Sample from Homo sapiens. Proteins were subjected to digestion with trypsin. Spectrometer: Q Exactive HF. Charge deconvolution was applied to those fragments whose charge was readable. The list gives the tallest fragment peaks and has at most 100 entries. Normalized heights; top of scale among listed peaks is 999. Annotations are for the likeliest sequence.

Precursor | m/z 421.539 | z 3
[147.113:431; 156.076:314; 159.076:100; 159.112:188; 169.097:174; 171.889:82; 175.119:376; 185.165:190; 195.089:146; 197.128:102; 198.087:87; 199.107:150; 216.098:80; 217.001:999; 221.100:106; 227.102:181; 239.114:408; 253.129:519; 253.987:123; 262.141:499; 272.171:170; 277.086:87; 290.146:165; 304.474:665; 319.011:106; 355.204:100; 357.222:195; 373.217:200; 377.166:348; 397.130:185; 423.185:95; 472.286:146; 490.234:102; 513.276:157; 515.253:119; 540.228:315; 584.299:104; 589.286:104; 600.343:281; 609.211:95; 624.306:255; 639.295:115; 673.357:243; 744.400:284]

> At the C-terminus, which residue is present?
Lysine, written K.

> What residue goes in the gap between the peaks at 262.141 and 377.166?
Between the peaks lies a gap of 115.025, matching aspartate (D), for which the residue mass is 115.027.

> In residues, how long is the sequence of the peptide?
11 residues long.

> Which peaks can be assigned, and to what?
147.113 = y1, 262.141 = y2, 377.166 = y3, 540.228 = y4, 624.306 = b6, 639.295 = y5

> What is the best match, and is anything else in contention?
VTHTGQVYDDK, probability 99%

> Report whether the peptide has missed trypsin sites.
It has none.

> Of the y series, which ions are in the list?
y1, y2, y3, y4 and y5.